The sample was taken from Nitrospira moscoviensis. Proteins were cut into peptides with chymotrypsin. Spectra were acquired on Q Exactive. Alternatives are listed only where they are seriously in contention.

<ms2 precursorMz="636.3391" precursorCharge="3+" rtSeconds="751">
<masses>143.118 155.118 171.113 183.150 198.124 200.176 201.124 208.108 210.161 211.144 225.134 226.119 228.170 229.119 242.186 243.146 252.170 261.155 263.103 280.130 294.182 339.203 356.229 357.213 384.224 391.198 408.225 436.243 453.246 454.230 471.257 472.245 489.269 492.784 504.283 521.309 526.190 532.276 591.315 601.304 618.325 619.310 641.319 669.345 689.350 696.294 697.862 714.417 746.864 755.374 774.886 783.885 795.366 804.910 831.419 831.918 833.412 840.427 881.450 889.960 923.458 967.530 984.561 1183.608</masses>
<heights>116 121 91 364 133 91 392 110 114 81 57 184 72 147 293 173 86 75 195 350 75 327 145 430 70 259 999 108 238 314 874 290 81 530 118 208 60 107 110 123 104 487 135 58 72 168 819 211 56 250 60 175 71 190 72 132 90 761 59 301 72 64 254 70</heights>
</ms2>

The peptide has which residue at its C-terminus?
Leucine or isoleucine (L/I)

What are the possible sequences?
1. KVAVDGHTDNRPIRSEL, probability 90%

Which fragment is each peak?
200.176 is a2+; 210.161 is b2-H2O+; 211.144 is b2-NH3+; 228.170 is b2+; 492.784 is y8++; 504.283 is y4+; 669.345 is y11++; 689.350 is y12-NH3++; 697.862 is y12++; 714.417 is y6+; 746.864 is y13-NH3++; 755.374 is y13++; 804.910 is y14++; 831.419 is y15-H2O++; 831.918 is y15-NH3++; 840.427 is y15++; 881.450 is y16-NH3++; 889.960 is y16++; 923.458 is b9+; 967.530 is y8-NH3+; 984.561 is y8+; 1183.608 is y10-NH3+

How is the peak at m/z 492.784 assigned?
The annotation at m/z 492.784 is y8++, which stands for the last 8 residues (NRPIRSEL), charge 2+.

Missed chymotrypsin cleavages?
None.

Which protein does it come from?
Putative Outer membrane protein, OmpA/MotB family (NITMOv2_0198, A0A0K2G6R5), residues 337 to 353.

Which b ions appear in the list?
b2 and b9.